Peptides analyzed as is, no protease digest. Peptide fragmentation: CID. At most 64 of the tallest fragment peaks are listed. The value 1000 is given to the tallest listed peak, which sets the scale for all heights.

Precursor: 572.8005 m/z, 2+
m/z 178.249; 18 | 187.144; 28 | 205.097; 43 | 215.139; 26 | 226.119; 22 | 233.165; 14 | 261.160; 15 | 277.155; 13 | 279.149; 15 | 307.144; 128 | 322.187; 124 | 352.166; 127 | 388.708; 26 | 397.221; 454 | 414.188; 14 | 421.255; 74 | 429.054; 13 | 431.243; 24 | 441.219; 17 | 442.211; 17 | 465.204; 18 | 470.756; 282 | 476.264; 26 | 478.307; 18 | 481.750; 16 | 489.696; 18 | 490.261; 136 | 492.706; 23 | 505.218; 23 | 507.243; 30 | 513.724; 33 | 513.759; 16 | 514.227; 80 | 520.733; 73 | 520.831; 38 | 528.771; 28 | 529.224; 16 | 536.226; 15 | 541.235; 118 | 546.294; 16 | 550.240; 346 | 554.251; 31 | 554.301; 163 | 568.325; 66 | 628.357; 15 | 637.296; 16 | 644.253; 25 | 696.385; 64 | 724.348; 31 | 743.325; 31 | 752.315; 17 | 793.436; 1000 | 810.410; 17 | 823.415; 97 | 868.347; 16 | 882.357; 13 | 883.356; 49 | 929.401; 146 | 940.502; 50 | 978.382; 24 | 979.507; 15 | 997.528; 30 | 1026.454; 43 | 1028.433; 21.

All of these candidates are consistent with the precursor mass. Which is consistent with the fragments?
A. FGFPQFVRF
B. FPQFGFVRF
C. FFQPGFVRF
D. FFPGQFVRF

A = FGFPQFVRF.

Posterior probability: 0.99
Peak assignments:
205.10 b2
226.12 int PQ
322.19 y2
352.17 b3
388.71 y6-NH3++
397.22 y6++
421.26 y3
470.76 y7++
481.75 b8-NH3++
490.26 b8++
568.33 y4
628.36 int PQFVR
696.39 y5
724.35 b6
793.44 y6
823.42 b7
940.50 y7
979.51 b8
997.53 y8